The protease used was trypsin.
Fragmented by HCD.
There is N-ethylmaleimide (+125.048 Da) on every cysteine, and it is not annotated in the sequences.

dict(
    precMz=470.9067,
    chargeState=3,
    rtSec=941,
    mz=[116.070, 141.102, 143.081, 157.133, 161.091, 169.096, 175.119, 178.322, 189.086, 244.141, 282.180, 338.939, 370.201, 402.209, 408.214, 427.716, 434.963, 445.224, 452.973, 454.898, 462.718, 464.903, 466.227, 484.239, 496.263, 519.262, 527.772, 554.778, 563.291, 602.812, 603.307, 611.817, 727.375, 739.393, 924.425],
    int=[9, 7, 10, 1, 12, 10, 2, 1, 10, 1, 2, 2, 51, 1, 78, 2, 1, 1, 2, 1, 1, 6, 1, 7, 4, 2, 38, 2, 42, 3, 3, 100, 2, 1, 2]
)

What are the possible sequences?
{"STPAISDSRPHSR": 0.99}

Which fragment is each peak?
141.102,int PA-CO
161.091,a2
169.096,int PA
175.119,y1
189.086,b2
244.141,y2-H2O
282.180,int PAI
370.201,y6^2+
408.214,y11^3+
427.716,y7^2+
462.718,y8-NH3^2+
464.903,precursor-H2O^3+
484.239,int PAISD
496.263,y4
519.262,y9-NH3^2+
527.772,y9^2+
554.778,y10-NH3^2+
563.291,y10^2+
602.812,y11-H2O^2+
603.307,y11-NH3^2+
611.817,y11^2+
739.393,y6
924.425,y8-NH3